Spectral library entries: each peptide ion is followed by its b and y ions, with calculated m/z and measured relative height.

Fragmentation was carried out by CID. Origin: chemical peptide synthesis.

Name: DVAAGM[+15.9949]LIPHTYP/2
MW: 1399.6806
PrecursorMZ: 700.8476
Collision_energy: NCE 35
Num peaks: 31
215.103 2 b_2+
279.134 2 y_2+
286.140 3 b_3+
357.177 7 b_4+
364.192 1 y_6++
380.182 1 y_3+
414.198 3 b_5+
494.252 3 y_8++
511.260 3 b_10++
517.241 4 y_4+
522.763 5 y_9++
558.281 5 y_10++
561.234 9 b_6+
561.784 9 b_11++
593.800 14 y_11++
614.293 94 y_5+
643.316 73 b_12++
643.334 73 y_12++
674.318 31 b_7+
727.377 18 y_6+
787.402 100 b_8+
840.461 8 y_7+
884.455 5 b_9+
987.497 4 y_8+
1021.514 1 b_10+
1044.518 10 y_9+
1115.555 3 y_10+
1122.561 5 b_11+
1186.593 2 y_11+
1285.625 32 b_12+
1285.661 32 y_12+

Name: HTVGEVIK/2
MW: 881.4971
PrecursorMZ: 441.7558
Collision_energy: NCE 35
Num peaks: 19
147.113 18 y_1+
198.106 1 b_4++
239.114 53 b_2+
260.197 11 y_2+
262.627 1 b_5++
312.161 1 b_6++
322.703 1 y_6++
338.182 4 b_3+
359.265 22 y_3+
368.703 1 b_7++
373.226 1 y_7++
395.204 1 b_4+
488.308 1 y_4+
524.246 16 b_5+
545.329 20 y_5+
623.315 24 b_6+
644.398 100 y_6+
736.399 34 b_7+
745.445 79 y_7+

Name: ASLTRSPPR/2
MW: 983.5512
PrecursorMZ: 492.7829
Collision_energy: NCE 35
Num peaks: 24
159.076 4 b_2+
175.119 21 y_1+
228.632 1 y_4++
265.158 1 b_5++
272.160 11 b_3+
272.172 11 y_2+
306.682 7 y_5++
308.674 1 b_6++
357.201 9 b_7++
357.206 9 y_6++
369.224 62 y_3+
373.208 9 b_4+
405.727 7 b_8++
413.748 9 y_7++
456.257 100 y_4+
457.264 25 y_8++
529.309 44 b_5+
612.358 7 y_5+
616.341 48 b_6+
713.394 9 b_7+
713.405 9 y_6+
810.447 30 b_8+
826.489 1 y_7+
913.521 1 y_8+

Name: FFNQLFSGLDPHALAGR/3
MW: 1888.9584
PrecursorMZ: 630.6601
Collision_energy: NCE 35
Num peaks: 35
208.634 1 y_4++
232.140 1 y_2+
244.153 2 y_5++
295.144 18 b_2+
303.178 2 y_3+
312.682 5 y_6++
361.209 57 y_7++
409.187 5 b_3+
416.262 6 y_4+
418.722 8 y_8++
475.264 5 y_9++
487.299 15 y_5+
503.775 10 y_10++
537.246 4 b_4+
547.291 30 y_11++
620.825 100 y_12++
624.358 7 y_6+
650.330 4 b_5+
677.367 28 y_13++
702.341 1 b_12++
721.410 10 y_7+
741.397 10 y_14++
797.398 2 b_6+
798.418 26 y_15++
836.437 3 y_8+
858.431 1 b_16++
871.952 2 y_16++
884.430 1 b_7+
941.452 1 b_8+
949.521 1 y_9+
1006.543 1 y_10+
1054.536 1 b_9+
1093.575 1 y_11+
1169.563 14 b_10+
1240.643 1 y_12+